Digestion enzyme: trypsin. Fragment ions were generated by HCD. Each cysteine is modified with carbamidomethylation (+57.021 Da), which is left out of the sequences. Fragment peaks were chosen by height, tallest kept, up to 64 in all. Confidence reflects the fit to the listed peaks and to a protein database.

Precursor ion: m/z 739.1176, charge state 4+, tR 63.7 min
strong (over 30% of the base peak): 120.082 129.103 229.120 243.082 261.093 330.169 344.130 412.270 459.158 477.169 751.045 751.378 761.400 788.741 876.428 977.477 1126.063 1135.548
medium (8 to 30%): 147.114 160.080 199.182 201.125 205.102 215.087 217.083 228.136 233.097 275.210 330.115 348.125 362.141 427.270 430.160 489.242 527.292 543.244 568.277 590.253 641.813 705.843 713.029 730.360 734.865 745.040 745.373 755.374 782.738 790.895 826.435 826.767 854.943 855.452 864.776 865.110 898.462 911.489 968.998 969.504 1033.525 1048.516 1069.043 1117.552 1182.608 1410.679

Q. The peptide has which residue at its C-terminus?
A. Residue: lysine (K).

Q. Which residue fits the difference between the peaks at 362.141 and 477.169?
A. The gap is 115.028, which matches aspartate (D), residue mass 115.027.

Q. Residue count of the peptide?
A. The peptide has 27 residues.

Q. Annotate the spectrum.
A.
y1 147.114
y15(2+) 790.895
y16(2+) 854.943
y17(2+) 911.489
y18(2+) 968.998
y19(2+) 1033.525
y20(2+) 1069.043
y20(3+) 713.029
y21(2+) 1126.063
y21(3+) 751.045
y22(2+) 1182.608
y22(3+) 788.741
y23(3+) 826.435
y24(3+) 864.776
y25(3+) 898.462
b2 261.093
b3 362.141
b4 477.169
b5 590.253
y1-18 129.103
y21-17(2+) 1117.552
b2-18 243.082
b3-18 344.130
b4-18 459.158
a2 233.097
p-17(4+) 734.865
internal-DL-28 201.125
internal-TD 217.083
internal-LN 228.136
internal-DL 229.120
internal-MTD-18 330.115
internal-TDL 330.169
internal-MTD 348.125
internal-NAED 430.160
imm. F 120.082
y21(3+) iso1 751.378
y23(3+) iso1 826.767
y16(2+) iso1 855.452
y24(3+) iso1 865.110
y18(2+) iso1 969.504

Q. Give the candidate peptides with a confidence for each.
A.
* (ac)-SMTDLLNAEDIKKAVGAFSATDSFDHK (0.98)

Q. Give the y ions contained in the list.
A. y1, y15, y16, y17, y18, y19, y20, y21, y22, y23, y24 and y25.

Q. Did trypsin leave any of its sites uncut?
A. The chain stayed uncut after K12 and K13, which makes 2.

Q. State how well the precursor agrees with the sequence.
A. The m/z should be 739.1117 in theory, so the error is +8.0 ppm.